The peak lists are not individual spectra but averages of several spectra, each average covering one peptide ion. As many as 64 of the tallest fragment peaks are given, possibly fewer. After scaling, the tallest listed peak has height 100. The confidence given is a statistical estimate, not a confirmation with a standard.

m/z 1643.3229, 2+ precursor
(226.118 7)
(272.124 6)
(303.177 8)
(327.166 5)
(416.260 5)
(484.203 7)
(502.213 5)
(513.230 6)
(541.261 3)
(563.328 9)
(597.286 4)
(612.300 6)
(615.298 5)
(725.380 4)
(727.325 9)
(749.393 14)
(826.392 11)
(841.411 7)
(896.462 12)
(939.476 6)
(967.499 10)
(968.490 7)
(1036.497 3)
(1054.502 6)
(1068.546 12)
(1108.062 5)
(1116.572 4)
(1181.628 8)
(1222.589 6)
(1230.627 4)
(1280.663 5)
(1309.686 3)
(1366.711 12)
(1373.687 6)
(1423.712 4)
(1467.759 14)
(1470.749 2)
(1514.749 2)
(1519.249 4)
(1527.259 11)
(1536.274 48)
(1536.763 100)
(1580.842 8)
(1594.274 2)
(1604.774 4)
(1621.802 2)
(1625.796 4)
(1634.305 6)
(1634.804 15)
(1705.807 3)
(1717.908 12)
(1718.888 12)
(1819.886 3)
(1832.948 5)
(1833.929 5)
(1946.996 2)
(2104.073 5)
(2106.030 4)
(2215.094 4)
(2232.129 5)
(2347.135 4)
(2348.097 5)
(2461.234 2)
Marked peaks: 303.18 = y2, 416.26 = y3, 563.33 = y4, 749.39 = y6, 896.46 = y7, 967.50 = y8, 1068.55 = y9, 1181.63 = y10, 1309.69 = y11, 1366.71 = y12, 1467.76 = y13, 1580.84 = y14, 1717.91 = y15, 2104.07 = y19, 2232.13 = y20, 1116.57 = y20^2+, 1230.63 = y22^2+, 1423.71 = y26^2+, 1536.27 = y28^2+, 541.26 = b5, 727.33 = b7, 826.39 = b8, 939.48 = b9, 1054.50 = b10, 1705.81 = b16, 2215.09 = y20-NH3, 1108.06 = y20-NH3^2+, 1527.26 = y28-H2O^2+, 1036.50 = b10-H2O, 1634.31 = precursor-H2O^2+, 1634.80 = precursor-NH3^2+, 226.12 = int(PQ), 327.17 = int(PQT), 513.23 = int(PQTGE), 612.30 = int(PQTGEV), 968.49 = y8 iso1, 1536.76 = y28^2+ iso1, 1718.89 = y15 iso1
Best candidate: VDPQTGEVIDQGTLDHLTGQLTAFGEFIQR [near certain]
Elemental formula: C144H225N39O49; Explained intensity: 80%; From protein: Quinone reductase (chrR, P0AGE6); Order not fixed by the main ion series: V1-D2, P3-Q4, G6-E7, G12-D15, G25-E26, Q29-R30

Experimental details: The sample originates from Escherichia coli. Fragmentation method: HCD.